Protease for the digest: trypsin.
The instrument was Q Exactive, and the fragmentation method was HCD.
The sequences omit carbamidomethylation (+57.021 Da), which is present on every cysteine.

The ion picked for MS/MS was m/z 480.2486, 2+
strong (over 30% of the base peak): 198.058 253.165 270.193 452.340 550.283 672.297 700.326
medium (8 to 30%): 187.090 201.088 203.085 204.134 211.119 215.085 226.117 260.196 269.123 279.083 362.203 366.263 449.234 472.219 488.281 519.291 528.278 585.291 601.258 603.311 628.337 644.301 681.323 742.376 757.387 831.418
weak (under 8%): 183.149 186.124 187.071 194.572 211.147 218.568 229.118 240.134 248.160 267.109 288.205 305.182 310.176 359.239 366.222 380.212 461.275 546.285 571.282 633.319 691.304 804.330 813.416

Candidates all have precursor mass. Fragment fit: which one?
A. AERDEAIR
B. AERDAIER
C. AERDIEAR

AERDEAIR, option A.

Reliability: 98%
Peaks accounted for: y2 at 288.21, y3 at 359.24, y4 at 488.28, y5 at 603.31, y6(2+) at 380.21, b2 at 201.09, b4 at 472.22, b5 at 601.26, b6 at 672.30, y2-H2O at 270.19, y5-H2O at 585.29, y6-NH3 at 742.38, a6 at 644.30